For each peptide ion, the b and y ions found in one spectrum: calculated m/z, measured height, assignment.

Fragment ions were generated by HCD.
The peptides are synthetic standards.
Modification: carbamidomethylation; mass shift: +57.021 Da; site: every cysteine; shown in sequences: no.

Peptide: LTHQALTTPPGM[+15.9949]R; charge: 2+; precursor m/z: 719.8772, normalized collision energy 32
1087.5564  60 y10;
959.4979  78 y9;
888.4608  59 y8;
866.4730  15 b8;
775.3767  72 y7;
765.4254  10 b7;
674.3290  30 y6;
664.3777  34 b6;
663.3351  6 y12 2+;
612.8113  79 y11 2+;
573.2814  100 y5;
551.2936  68 b5;
480.2565  52 b4;
476.2286  11 y4;
352.1979  53 b3;
175.1190  14 y1

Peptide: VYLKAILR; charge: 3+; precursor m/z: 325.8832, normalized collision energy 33
713.5032  16 y6;
600.4191  76 y5;
472.3242  100 y4;
401.2871  19 y3;
300.7132  9 y5 2+;
288.2030  21 y2;
175.1190  40 y1

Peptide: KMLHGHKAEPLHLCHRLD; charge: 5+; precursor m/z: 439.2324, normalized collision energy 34
1160.5994  3 y9;
1032.5408  3 b9;
950.4625  8 y7;
910.4603  3 y15 2+;
841.9308  5 y14 2+;
813.4036  41 y6;
744.8906  13 y12 2+;
704.3661  6 b6;
700.3195  55 y5;
680.8431  15 y11 2+;
645.3246  14 y10 2+;
645.0040  9 y16 3+;
621.8424  5 b11 2+;
607.3093  24 y15 3+;
580.8033  62 y9 2+;
567.3072  10 b5;
561.6230  12 y14 3+;
542.6158  6 y13 3+;
540.2889  40 y4;
532.2769  19 y8 2+;
516.7740  15 b9 2+;
510.2857  5 b4;
496.9295  5 y12 3+;
475.7349  100 y7 2+;
452.2527  3 b8 2+;
416.7342  4 b7 2+;
407.2054  28 y6 2+;
403.2299  19 y3;
387.5380  21 y9 3+;
377.2027  6 b10 3+;
373.2268  4 b3;
352.6867  15 b6 2+;
350.6634  12 y5 2+;
317.4923  8 y7 3+;
301.8376  1 b8 3+;
284.1572  4 b5 2+;
278.1585  3 b7 3+;
270.6481  9 y4 2+;
260.1427  3 b2;
255.6465  4 b4 2+;
247.1288  17 y2;
134.0448  24 y1

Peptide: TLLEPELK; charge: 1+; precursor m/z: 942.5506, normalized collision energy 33
796.4451  2 b7;
728.4189  8 y6;
683.3610  5 b6;
615.3348  8 y5;
554.3184  3 b5;
486.2922  100 y4;
457.2657  9 b4;
389.2395  4 y3;
328.2231  12 b3;
260.1969  25 y2;
215.1390  20 b2;
147.1128  3 y1

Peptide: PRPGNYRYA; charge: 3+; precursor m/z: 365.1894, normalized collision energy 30
743.3471  34 y6;
686.3256  14 y5;
572.2827  68 y4;
522.2783  20 b5;
498.7541  74 y8 2+;
421.2250  25 b7 2+;
420.7036  17 y7 2+;
409.2194  42 y3;
408.2354  55 b4;
254.1611  100 b2

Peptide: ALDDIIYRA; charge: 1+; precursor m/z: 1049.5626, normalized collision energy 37
978.5255  46 y8;
960.5149  4 b8;
865.4414  3 y7;
804.4138  1 b7;
750.4145  34 y6;
641.3505  4 b6;
635.3875  56 y5;
528.2664  28 b5;
522.3035  7 y4;
415.1823  100 b4;
409.2194  10 y3;
300.1554  19 b3;
246.1561  7 y2;
185.1284  31 b2

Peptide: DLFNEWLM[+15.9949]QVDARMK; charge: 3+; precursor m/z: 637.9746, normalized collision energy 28
1107.5649  4 y9;
842.4027  100 y13 2+;
768.8685  52 y12 2+;
711.8470  20 y11 2+;
647.3257  24 y10 2+;
620.3185  8 y5;
554.2861  12 y9 2+;
505.2915  8 y4;
229.1183  28 b2

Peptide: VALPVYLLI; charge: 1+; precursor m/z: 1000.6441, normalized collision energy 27
869.5495  5 b8;
830.5386  4 y7;
756.4655  50 b7;
717.4545  30 y6;
643.3813  100 b6;
521.3334  6 y4;
480.3181  26 b5;
381.2496  27 b4;
358.2700  1 y3;
284.1969  21 b3;
245.1860  16 y2;
171.1128  10 b2

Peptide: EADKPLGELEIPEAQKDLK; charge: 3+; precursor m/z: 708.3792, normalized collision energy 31
1195.6205  10 b11;
1170.6365  3 y10;
1082.5364  34 b10;
1041.5939  7 y9;
962.0253  1 y17 2+;
953.4938  10 b9;
932.4703  5 b17 2+;
928.5098  100 y8;
840.4098  17 b8;
831.4570  11 y7;
735.3959  3 y13 2+;
711.3672  4 b7;
702.4145  12 y6;
654.3457  2 b6;
631.3774  4 y5;
541.7719  4 b10 2+;
521.3006  7 y9 2+;
503.3188  5 y4;
477.2505  3 b9 2+;
464.7585  51 y8 2+;
444.2089  2 b4;
420.7085  2 b8 2+;
375.2238  2 y3;
351.7109  1 y6 2+;
316.1139  1 b3;
260.1969  22 y2;
201.0870  2 b2;
147.1128  9 y1

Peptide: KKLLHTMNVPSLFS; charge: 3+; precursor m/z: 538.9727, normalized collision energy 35
1065.6238  20 b9;
966.5554  5 b8;
852.5124  2 b7;
755.4341  3 b13 2+;
721.4719  2 b6;
681.9000  41 b12 2+;
625.3579  52 b11 2+;
620.4243  6 b5;
581.8419  13 b10 2+;
550.2871  2 y5;
533.3155  85 b9 2+;
483.7813  28 b8 2+;
483.3653  5 b4;
426.7598  2 b7 2+;
370.2813  4 b3;
361.2396  2 b6 2+;
257.1972  6 b2;
253.1183  100 y2;
242.1863  2 b4 2+;
129.1022  46 b2 2+;
106.0499  70 y1

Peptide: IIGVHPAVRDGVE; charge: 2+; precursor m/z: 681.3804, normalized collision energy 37
1248.6696  1 y12;
1135.5854  15 y11;
1078.5640  1 y10;
979.4955  21 y9;
842.4366  100 y8;
745.3839  8 y7;
674.3468  4 y6;
624.8384  5 y12 2+;
575.2784  3 y5;
568.2964  3 y11 2+;
520.3242  5 b5;
490.2514  10 y9 2+;
421.7220  6 y8 2+;
383.2653  2 b4;
284.1969  25 b3;
227.1754  12 b2;
148.0604  5 y1

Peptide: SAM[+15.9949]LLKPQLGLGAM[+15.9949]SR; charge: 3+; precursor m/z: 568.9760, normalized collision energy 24
1168.6759  2 b11;
1055.5918  21 b10;
1045.5459  13 y10;
998.5703  6 b9;
885.4863  14 b8;
820.4346  10 y8;
773.9258  70 y14 2+;
722.3885  2 b14 2+;
707.3505  55 y7;
700.4081  89 y13 2+;
660.3749  2 b6;
650.3290  25 y6;
643.8661  74 y12 2+;
613.3523  3 b12 2+;
587.3240  51 y11 2+;
584.8416  4 b11 2+;
537.2449  100 y5;
532.2800  27 b5;
528.2995  9 b10 2+;
523.2766  28 y10 2+;
499.7888  4 b9 2+;
480.2235  12 y4;
443.2468  6 b8 2+;
419.1959  20 b4;
410.7209  5 y8 2+;
409.1864  6 y3;
354.1789  7 y7 2+;
325.6682  14 y6 2+;
306.1118  27 b3;
269.1261  5 y5 2+;
262.1510  1 y2;
240.6154  1 y4 2+;
159.0764  23 b2

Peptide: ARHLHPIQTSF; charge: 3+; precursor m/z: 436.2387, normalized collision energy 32
953.5428  1 b8;
825.4842  11 b7;
712.4001  2 b6;
692.3614  3 y6;
615.3474  100 b5;
540.2853  2 y9 2+;
527.7989  3 b9 2+;
478.2885  20 b4;
477.2750  31 b8 2+;
413.2458  35 b7 2+;
365.2044  4 b3;
356.7037  20 b6 2+;
308.1773  35 b5 2+;
253.1183  11 y2;
228.1455  4 b2;
166.0863  70 y1